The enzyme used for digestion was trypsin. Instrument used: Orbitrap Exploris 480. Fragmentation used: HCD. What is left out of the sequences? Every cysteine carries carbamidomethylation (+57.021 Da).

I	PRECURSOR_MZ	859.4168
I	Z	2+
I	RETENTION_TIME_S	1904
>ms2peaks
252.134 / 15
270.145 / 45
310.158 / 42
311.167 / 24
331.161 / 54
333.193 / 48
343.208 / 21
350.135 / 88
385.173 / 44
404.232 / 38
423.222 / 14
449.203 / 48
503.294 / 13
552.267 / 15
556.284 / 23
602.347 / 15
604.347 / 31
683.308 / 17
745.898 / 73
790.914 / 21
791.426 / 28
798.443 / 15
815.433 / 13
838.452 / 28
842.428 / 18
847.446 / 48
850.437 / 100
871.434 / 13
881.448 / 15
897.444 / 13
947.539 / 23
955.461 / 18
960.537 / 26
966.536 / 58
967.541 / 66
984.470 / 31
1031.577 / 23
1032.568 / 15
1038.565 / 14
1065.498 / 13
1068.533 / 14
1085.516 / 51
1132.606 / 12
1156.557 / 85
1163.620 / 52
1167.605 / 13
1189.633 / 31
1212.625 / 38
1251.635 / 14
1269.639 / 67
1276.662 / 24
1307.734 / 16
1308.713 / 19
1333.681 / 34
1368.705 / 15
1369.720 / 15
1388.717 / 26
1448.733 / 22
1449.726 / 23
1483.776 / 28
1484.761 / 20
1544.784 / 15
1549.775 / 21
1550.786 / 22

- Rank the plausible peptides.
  {"GYEVIATSTLMEFEK": 0.99}

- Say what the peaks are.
  - b3+, 350.135
- y3+, 423.222
- b4+, 449.203
- y4+, 552.267
- y5+, 683.308
- y7+, 897.444
- y8+, 984.470
- y9+, 1085.516
- y10+, 1156.557
- y11-H2O+, 1251.635
- y11+, 1269.639
- y12+, 1368.705
- y12+ isotope, 1369.720